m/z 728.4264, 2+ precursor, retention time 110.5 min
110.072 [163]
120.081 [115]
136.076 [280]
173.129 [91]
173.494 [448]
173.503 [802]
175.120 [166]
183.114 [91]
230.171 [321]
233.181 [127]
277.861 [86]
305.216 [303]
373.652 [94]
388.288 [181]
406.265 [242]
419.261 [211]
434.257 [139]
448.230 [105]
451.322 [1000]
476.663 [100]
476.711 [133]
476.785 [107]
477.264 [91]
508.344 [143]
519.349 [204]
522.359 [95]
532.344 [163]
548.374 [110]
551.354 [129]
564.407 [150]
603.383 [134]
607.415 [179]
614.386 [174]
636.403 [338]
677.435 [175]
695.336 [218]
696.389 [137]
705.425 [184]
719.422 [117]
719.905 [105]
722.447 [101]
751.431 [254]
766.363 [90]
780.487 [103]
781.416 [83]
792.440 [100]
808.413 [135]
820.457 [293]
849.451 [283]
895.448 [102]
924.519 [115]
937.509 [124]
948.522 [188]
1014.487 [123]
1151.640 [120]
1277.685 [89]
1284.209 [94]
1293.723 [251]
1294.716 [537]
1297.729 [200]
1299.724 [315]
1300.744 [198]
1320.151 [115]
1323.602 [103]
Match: (+304.21)-NLAMDVGK(+304.21) (99%)
Mods: a TMTpro tag on the N-terminus and a TMTpro tag on K8; Theoretical neutral mass: 1454.8412 Da; Precursor error: -2.0 ppm; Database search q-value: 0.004; Observed mass: 1454.838 Da; Stretches of unproven order: none
Annotation:
305.216: whole tag
419.261: b1
451.322: y1
508.344: y2
532.344: b2
603.383: b3
607.415: y3
719.422: p-18^2
722.447: y4
849.451: b5
924.519: y6
948.522: b6

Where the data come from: Organism of origin: Mus musculus. Peptides were generated by digestion with trypsin. Instrument used: Orbitrap Fusion. Fragmentation used: HCD.